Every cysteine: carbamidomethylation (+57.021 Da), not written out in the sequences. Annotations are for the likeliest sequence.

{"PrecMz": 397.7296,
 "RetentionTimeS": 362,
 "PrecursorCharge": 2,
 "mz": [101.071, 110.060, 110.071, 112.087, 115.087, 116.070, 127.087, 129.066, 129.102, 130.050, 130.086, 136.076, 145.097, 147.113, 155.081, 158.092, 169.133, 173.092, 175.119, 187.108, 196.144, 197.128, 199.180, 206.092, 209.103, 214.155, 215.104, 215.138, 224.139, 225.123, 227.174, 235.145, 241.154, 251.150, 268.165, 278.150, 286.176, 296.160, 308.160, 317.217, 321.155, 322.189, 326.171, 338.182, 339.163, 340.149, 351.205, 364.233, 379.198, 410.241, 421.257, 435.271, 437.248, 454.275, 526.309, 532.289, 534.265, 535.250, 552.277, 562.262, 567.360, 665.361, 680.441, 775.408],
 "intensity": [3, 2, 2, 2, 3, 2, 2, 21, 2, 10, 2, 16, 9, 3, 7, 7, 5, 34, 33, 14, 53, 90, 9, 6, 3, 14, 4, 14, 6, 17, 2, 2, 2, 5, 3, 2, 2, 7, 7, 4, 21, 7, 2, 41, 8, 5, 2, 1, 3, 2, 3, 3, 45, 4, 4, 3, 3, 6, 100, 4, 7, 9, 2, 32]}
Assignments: 112.087: immonium R-17, 136.076: immonium Y, 145.097: a2, 155.081: b2-18, 158.092: y1-17, 173.092: b2, 175.119: y1, 321.155: y2-17, 338.182: y2, 437.248: y3
First choice: TAKGVYR
Estimated confidence: medium, 65%
Measured neutral mass: 793.445 Da

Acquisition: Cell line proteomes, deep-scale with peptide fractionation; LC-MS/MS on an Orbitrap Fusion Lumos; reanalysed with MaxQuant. Digestion protease: trypsin. Data were collected on Orbitrap Fusion Lumos.